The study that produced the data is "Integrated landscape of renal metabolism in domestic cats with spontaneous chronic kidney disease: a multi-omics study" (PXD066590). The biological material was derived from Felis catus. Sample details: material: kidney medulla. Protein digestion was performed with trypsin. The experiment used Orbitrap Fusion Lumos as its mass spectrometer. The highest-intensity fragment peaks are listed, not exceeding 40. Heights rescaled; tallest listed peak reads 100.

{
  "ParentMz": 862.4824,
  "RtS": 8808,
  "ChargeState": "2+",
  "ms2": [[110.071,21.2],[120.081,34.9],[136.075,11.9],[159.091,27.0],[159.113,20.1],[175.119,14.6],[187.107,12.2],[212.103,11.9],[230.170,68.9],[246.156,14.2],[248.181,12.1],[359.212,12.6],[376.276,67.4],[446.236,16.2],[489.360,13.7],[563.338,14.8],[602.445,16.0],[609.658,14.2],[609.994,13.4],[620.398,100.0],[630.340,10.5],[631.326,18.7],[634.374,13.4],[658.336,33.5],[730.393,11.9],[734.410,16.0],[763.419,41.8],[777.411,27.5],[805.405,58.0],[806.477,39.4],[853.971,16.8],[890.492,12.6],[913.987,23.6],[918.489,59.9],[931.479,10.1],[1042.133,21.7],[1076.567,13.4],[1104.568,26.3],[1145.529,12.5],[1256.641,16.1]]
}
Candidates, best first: {"[+229.1629]-EANNFLWPFK[+229.1629]": "99%"}
Mods: a TMT 6/10/11-plex tag on the N-terminus and a TMT 6/10/11-plex tag on K10
Chemical formula: C78[13C]8H124N16[15N]2O19
Explained intensity: 61%
Cleavages seen: 6 of 9
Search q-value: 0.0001
Source protein: Large ribosomal subunit protein uL30 (RPL7, A0ABI7W764)
Protein positions: 207-216
Measured neutral mass: 1722.950 Da
Labelled peaks: 376.276 = y1 +K[+229.1629], 620.398 = y3 +PF, 806.477 = y4 +W, 359.212 = b1 +[+229.1629]-E, 658.336 = b4 +ANN, 805.405 = b5 +F, 918.489 = b6 +L, 1104.568 = b7 +W, 630.340 = a4, 777.411 = a5, 890.492 = a6, 1076.567 = a7, 853.971 = precursor-NH3++, 120.081 = imm(F), 159.091 = imm(W), 230.170 = intact tag